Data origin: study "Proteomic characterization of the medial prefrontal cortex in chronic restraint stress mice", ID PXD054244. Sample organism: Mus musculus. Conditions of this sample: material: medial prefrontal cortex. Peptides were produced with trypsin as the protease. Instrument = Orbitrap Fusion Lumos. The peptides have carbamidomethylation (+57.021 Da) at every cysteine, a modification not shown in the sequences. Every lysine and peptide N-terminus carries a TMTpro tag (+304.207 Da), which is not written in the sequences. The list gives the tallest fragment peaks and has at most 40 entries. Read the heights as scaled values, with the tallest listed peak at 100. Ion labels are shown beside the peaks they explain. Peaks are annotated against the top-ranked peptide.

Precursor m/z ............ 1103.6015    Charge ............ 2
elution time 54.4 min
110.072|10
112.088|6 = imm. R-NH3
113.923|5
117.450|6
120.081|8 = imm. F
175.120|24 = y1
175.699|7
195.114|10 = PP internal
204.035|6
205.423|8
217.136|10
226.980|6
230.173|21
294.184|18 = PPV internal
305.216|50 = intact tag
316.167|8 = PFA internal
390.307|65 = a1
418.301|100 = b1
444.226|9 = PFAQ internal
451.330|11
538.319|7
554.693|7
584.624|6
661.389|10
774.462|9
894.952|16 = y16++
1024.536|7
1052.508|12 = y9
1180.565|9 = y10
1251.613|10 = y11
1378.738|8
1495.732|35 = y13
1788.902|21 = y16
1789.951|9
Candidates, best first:
#1 LPPVPFAQTFGTNLEDR (90%)
Calculated monoisotopic mass: 2205.1755 Da; Explained intensity: 72%; Cleavages seen: 6 of 16; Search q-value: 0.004; From protein: Microtubule-associated protein 2 (Map2, P20357); Taxon: Mus musculus; Measured neutral mass: 2205.188 Da; Order not shown by the fragments: P2-V4, P5-F6, T9-D16